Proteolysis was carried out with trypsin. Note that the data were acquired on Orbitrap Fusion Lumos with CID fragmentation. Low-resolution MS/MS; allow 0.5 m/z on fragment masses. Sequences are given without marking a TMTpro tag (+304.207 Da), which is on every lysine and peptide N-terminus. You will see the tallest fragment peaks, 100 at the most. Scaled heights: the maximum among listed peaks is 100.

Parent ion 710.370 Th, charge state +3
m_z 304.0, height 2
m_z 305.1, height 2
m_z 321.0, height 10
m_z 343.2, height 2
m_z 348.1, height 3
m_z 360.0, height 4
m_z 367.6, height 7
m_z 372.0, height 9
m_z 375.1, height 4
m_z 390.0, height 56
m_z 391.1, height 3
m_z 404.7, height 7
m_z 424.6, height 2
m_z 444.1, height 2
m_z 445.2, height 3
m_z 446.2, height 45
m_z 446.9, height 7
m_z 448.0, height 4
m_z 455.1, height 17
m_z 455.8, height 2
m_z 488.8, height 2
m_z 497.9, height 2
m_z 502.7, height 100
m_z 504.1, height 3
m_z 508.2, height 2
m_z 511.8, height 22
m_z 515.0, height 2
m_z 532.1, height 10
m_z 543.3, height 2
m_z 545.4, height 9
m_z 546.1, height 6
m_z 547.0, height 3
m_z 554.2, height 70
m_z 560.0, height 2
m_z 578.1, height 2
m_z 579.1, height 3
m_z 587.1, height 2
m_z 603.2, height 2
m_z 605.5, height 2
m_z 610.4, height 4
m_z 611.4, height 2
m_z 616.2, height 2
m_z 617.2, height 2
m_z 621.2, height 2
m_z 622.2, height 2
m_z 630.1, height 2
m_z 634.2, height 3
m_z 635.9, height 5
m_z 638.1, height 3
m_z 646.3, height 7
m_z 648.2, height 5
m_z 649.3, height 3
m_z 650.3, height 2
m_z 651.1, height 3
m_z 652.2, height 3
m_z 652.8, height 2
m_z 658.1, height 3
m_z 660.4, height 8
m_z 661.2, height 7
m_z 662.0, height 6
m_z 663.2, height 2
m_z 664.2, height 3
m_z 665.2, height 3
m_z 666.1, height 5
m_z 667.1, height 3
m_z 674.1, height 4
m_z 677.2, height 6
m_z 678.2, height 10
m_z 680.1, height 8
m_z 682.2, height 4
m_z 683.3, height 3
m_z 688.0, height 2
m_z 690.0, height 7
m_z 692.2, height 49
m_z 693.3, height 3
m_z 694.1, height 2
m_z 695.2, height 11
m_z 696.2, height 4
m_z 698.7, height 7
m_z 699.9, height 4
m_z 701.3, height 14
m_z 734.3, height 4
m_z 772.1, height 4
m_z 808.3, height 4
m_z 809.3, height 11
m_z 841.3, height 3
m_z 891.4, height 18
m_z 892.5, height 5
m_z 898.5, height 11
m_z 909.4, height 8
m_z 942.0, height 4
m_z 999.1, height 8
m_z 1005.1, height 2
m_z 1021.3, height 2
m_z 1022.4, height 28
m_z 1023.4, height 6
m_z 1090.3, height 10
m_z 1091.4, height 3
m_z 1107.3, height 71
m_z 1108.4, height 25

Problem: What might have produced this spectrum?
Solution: {"NIYLTLPPNDHVNSNN": "99%"}

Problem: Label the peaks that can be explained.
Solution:
- 455.1: b5++
- 504.1: a2
- 511.8: b6++
- 532.1: b2
- 554.2: y10++
- 661.2: y12++
- 678.2: b3-NH3
- 695.2: b3
- 696.2: b3 13C
- 808.3: b4
- 841.3: b12++
- 891.4: b5-H2O
- 892.5: b5-H2O 13C
- 898.5: b13++
- 909.4: b5
- 999.1: b15++
- 1022.4: b6
- 1023.4: b6 13C
- 1090.3: y10-NH3
- 1091.4: y10-NH3 13C
- 1107.3: y10
- 1108.4: y10 13C